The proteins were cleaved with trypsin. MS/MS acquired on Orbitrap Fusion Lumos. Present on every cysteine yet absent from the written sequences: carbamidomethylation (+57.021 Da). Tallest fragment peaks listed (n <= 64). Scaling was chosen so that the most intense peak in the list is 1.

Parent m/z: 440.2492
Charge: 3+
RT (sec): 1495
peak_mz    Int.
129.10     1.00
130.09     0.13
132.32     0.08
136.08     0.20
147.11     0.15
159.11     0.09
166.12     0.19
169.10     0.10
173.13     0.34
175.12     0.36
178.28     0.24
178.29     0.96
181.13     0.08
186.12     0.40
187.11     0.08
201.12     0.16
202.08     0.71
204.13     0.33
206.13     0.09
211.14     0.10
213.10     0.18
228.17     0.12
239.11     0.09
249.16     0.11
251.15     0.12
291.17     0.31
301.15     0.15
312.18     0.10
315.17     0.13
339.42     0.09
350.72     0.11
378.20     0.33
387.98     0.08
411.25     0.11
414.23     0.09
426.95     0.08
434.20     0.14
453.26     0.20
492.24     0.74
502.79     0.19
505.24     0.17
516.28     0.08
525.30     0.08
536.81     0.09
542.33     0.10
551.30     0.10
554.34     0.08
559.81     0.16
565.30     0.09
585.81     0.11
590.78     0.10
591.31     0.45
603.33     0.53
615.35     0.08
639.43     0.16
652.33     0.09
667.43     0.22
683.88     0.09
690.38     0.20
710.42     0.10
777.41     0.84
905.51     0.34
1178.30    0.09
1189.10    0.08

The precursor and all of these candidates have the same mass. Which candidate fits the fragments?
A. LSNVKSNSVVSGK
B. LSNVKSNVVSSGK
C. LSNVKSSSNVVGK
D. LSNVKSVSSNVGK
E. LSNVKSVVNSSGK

LSNVKSVVNSSGK, listed as E.

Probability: 99%
Assigned peaks: y1-H2O = 129.10, y8 = 777.41, y5 = 492.24, internal SN = 202.08, y12^2 = 603.33, y6 = 591.31, y2-H2O = 186.12, a2 = 173.13, y9 = 905.51, y2 = 204.13, y4 = 378.20, y3 = 291.17, y9^2 = 453.26, y7 = 690.38, y10^2 = 502.79, y11^2 = 559.81, b2 = 201.12, internal SNV = 301.15, y1 = 147.11, b3 = 315.17, y1-NH3 = 130.09, internal VK = 228.17, b7-H2O = 710.42, b5 = 542.33, y11-NH3^2 = 551.30, b4 = 414.23, b5-NH3 = 525.30, y2-NH3 = 187.11